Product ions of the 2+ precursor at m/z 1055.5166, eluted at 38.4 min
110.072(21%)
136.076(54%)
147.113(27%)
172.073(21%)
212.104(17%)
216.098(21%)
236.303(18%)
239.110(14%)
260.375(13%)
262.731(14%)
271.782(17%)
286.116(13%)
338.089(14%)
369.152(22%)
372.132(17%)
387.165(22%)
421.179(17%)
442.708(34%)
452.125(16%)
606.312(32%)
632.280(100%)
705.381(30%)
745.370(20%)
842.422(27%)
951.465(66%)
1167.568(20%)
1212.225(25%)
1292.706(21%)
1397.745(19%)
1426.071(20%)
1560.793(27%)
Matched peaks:
  147.11 y1
  606.31 y6
  705.38 y7
  1397.75 y13
  172.07 b2
  286.12 b3
  387.17 b4
  369.15 b4-H2O
  216.10 internal NT
  110.07 immonium H
  136.08 immonium Y
Suggested sequence: NGNTYYVLTNQHVTGTAEK (99%)
Mods: none; Chemical formula: C91H140N26O32; Calculated mass: 2109.0127 Da; Share of listed intensity explained: 35%; Bonds covered: 7 of 18; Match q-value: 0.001; Protein: Peptidase Do (HMPREF9195_00535, A0AA87NSB3)

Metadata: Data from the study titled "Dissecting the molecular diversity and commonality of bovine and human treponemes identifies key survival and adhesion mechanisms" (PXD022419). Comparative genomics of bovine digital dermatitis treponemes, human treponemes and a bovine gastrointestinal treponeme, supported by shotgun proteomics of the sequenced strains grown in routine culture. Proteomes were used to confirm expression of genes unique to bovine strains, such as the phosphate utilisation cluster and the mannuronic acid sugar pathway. Experimental condition: organism: Treponema sp. T19; material: cell pellet. Protease used: trypsin. MS instrument: Q Exactive.